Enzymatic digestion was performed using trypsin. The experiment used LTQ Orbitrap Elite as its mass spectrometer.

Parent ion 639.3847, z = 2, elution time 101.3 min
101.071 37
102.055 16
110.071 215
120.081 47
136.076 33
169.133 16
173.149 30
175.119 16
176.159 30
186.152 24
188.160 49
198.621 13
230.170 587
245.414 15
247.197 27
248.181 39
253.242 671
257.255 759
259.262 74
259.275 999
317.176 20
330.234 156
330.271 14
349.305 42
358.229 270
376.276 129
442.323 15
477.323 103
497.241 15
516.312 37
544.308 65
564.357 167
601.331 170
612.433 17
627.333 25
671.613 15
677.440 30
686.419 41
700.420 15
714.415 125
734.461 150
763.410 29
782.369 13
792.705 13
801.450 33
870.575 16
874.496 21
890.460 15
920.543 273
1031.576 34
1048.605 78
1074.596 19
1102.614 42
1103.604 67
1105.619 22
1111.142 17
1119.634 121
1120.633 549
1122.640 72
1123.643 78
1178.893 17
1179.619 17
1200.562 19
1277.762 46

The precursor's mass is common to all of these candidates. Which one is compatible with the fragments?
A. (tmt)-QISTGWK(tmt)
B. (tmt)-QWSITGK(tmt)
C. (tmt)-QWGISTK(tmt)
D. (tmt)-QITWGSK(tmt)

The answer is C.

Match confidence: confident
Peak labels: 376.276 [y1], 477.323 [y2], 564.357 [y3], 677.440 [y4], 734.461 [y5], 920.543 [y6], 358.229 [b1], 544.308 [b2], 601.331 [b3], 714.415 [b4], 801.450 [b5], 330.234 [a1], 516.312 [a2], 686.419 [a4], 1277.762 [prec], 101.071 [Imm-Q], 230.170 [intact tag]